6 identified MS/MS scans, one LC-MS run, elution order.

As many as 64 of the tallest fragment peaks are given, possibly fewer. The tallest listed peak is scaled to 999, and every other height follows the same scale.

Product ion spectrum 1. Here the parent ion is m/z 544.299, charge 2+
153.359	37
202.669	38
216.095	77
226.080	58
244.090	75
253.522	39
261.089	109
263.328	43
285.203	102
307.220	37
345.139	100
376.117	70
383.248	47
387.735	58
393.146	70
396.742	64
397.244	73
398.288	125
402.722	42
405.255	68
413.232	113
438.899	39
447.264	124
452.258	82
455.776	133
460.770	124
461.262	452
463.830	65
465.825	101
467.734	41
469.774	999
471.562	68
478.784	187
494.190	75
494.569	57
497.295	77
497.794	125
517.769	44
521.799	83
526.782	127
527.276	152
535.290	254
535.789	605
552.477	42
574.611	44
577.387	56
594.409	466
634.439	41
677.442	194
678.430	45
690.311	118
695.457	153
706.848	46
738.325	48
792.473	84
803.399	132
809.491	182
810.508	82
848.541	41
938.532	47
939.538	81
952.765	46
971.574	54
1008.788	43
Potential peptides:
1. KRLPVTNEM (prob. 99%)
Peak assignments: y3 (393.146), y4 (494.190), y6 (690.311), y7 (803.399), b2 (285.203), b3 (398.288), b5 (594.409), b6 (695.457), b7 (809.491), b7^2 (405.255), b8 (938.532), b8^2 (469.774), y2-H2O (261.089), y3-NH3 (376.117), b5-NH3 (577.387), b6-H2O (677.442), b6-NH3 (678.430), b7-NH3 (792.473), b7-NH3^2 (396.742), b8-H2O^2 (460.770), b8-NH3^2 (461.262), precursor-H2O^2 (535.290), precursor-NH3^2 (535.789), int TNE (345.139)

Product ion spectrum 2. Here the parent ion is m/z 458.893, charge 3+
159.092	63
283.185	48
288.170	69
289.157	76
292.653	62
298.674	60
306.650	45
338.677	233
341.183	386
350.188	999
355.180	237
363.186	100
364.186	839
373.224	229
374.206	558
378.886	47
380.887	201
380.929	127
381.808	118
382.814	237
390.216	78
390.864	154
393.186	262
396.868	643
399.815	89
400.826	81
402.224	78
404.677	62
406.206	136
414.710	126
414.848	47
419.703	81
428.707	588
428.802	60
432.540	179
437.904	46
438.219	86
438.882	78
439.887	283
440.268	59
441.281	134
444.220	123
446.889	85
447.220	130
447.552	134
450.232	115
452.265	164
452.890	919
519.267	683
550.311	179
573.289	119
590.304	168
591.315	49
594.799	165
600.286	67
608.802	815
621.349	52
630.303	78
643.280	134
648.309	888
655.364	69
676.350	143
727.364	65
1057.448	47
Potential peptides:
1. GTARFGHEGRTW (prob. 90%)
Peak assignments: y4 (519.267), y5 (648.309), y6^2 (393.186), y9^2 (573.289), y10^2 (608.802), y10^3 (406.206), y11^3 (439.887), b6 (590.304), b7 (727.364), b7^2 (364.186), b8^2 (428.707), y5-H2O (630.303), y10-NH3^2 (600.286), b7-H2O^2 (355.180), b8-H2O^2 (419.703), precursor-H2O^3 (452.890), int EGRT (444.220), imm(W) (159.092)

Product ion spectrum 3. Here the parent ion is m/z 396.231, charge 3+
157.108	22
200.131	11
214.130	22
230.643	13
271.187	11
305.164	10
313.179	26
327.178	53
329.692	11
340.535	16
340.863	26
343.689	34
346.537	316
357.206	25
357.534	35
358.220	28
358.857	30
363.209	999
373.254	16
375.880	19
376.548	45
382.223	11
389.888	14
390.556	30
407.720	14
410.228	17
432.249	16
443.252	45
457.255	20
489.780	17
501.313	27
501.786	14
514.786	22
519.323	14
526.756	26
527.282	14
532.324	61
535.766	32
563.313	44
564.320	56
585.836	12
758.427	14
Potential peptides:
1. RRFPEQVRV (prob. 90%)
Peak assignments: y3 (373.254), y4 (501.313), b2^2 (157.108), b3^2 (230.643), b5^2 (343.689), b6^2 (407.720), b7^2 (457.255), b3-NH3 (443.252), precursor-NH3^3 (390.556)

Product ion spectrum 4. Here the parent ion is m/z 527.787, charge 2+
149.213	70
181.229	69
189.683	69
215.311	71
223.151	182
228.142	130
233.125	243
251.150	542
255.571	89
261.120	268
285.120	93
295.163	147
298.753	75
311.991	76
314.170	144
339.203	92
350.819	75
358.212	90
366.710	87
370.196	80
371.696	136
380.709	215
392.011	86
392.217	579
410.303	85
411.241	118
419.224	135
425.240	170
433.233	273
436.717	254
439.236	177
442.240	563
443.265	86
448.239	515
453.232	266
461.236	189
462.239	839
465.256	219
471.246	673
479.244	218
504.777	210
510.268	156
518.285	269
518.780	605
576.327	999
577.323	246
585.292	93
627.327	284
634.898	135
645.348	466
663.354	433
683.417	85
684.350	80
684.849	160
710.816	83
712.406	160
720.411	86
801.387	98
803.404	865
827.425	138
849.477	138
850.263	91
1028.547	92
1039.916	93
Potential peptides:
1. ARYGKSPYL (prob. 99%)
Peak assignments: y2 (295.163), y3 (392.217), y4 (479.244), y7 (827.425), b2 (228.142), b4 (448.239), b5 (576.327), b6 (663.354), b7^2 (380.709), b8^2 (462.239), y4-H2O (461.236), b6-H2O (645.348), b8-H2O^2 (453.232), precursor-H2O^2 (518.780)

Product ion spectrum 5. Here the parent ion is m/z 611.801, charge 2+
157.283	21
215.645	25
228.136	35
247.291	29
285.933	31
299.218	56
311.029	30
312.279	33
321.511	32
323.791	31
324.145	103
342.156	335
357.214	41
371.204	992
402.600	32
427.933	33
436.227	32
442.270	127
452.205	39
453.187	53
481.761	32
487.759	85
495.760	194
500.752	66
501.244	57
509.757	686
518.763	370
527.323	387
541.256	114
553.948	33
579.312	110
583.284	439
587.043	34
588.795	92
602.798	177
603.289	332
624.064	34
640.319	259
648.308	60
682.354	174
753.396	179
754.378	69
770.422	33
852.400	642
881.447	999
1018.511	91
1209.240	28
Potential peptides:
1. RVDPDVAQHW (prob. 99%)
Peak assignments: y2 (342.156), y4 (541.256), y5 (640.319), y7 (852.400), b3 (371.204), b5 (583.284), b6 (682.354), b7 (753.396), b8 (881.447), b9 (1018.511), b9^2 (509.757), y2-H2O (324.145), y3-H2O (452.205), y3-NH3 (453.187), b9-H2O^2 (500.752), b9-NH3^2 (501.244), precursor-H2O^2 (602.798), precursor-NH3^2 (603.289), int VAQH (436.227), int PDVAQH (648.308)

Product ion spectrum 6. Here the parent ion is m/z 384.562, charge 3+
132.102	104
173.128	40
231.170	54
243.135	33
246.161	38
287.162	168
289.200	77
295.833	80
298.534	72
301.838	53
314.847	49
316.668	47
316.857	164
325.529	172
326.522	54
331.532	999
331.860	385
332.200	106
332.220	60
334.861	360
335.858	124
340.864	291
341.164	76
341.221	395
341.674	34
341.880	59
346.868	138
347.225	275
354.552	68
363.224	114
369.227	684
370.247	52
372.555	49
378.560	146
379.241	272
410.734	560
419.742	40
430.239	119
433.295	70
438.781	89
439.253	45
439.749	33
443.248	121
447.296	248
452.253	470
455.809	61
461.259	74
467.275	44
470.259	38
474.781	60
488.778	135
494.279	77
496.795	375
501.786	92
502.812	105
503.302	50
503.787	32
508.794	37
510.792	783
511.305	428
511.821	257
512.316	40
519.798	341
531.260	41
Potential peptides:
1. RRFTMKTVL (prob. 90%)
Peak assignments: y1 (132.102), y2 (231.170), y3 (332.220), b6^2 (410.734), b7^2 (461.259), b8^2 (510.792), b3-NH3 (443.248), b7-H2O^2 (452.253), b8-H2O^2 (501.786), precursor-H2O^3 (378.560)

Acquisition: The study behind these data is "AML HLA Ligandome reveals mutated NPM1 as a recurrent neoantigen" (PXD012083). Taxon: Homo sapiens. The sample: material: peripheral blood mononuclear cells; clinical group: acute myeloid leukemia; extract: HLA-bound peptides (immunoprecipitation). Protease: none. Which fragmentation method? CID.